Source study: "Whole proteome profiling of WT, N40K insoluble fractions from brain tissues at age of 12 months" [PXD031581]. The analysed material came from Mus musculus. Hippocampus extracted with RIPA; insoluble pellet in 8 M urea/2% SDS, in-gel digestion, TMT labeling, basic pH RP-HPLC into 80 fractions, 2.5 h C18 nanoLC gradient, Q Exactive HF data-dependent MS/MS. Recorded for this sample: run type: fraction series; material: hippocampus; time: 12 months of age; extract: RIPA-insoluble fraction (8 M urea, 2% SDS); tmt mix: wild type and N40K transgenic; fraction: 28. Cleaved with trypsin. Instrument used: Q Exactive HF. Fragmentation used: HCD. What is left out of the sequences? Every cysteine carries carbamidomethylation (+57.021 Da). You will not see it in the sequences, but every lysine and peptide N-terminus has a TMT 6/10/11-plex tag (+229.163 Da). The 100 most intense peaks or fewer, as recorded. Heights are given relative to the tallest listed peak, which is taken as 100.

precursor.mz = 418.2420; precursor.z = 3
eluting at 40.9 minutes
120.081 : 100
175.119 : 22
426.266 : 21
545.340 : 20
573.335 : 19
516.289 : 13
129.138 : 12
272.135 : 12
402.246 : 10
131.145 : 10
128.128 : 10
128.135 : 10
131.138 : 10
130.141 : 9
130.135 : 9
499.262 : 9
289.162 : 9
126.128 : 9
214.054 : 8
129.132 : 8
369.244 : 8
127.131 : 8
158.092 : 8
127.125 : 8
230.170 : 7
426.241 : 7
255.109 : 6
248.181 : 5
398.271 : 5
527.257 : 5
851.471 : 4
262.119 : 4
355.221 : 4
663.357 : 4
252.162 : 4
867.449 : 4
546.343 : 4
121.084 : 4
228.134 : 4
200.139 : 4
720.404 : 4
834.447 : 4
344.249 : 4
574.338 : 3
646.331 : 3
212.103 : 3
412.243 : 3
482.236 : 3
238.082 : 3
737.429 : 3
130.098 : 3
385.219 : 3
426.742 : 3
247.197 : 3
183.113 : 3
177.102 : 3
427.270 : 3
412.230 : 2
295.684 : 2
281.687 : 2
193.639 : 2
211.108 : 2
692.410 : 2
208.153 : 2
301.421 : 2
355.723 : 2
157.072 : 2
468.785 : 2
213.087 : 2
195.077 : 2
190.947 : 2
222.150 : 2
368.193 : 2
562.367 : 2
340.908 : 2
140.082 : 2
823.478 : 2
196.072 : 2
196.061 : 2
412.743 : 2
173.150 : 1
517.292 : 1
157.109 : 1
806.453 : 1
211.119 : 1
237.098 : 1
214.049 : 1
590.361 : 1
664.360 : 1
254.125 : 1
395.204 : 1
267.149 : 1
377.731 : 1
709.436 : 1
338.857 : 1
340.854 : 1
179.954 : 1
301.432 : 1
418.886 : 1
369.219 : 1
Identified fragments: 120.081 imm F, 121.084 imm F isotope, 126.128 reporter, 127.125 reporter, 127.131 reporter, 128.128 reporter, 128.135 reporter, 129.132 reporter, 129.138 reporter, 130.135 reporter, 130.141 reporter, 131.138 reporter, 131.145 reporter, 157.109 y1-H2O, 158.092 y1-NH3, 175.119 y1, 193.639 b1++, 200.139 internal NL-CO, 222.150 b2++, 228.134 internal NL, 230.170 intact tag, 262.119 internal FN, 272.135 y2-NH3, 289.162 y2, 295.684 b3++, 369.219 b4++, 385.219 y3-NH3, 402.246 y3, 412.243 precursor-H2O+++, 426.241 b5++, 426.266 b2-NH3, 426.742 b5++ isotope, 427.270 b2-NH3 isotope, 499.262 y4-NH3, 516.289 y4, 517.292 y4 isotope, 562.367 a3, 573.335 b3-NH3, 574.338 b3-NH3 isotope, 590.361 b3, 646.331 y5-NH3, 663.357 y5, 664.360 y5 isotope, 709.436 a4, 720.404 b4-NH3, 737.429 b4, 823.478 a5, 834.447 b5-NH3, 851.471 b5, 867.449 y7
Candidate: RGFFNLNR (near certain, 99%)
Modified residues: only the fixed ones
Formula: C54[13C]4H90N17[15N]O13
Mass error: +0.2 ppm
Cleavages seen: 7 of 7
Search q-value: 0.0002
Protein match: Unconventional myosin-XVIIIa (Myo18a, Q9JMH9)
Residues: 43-50
Protein's organism: Mus musculus
Precursor neutral mass: 1251.704 Da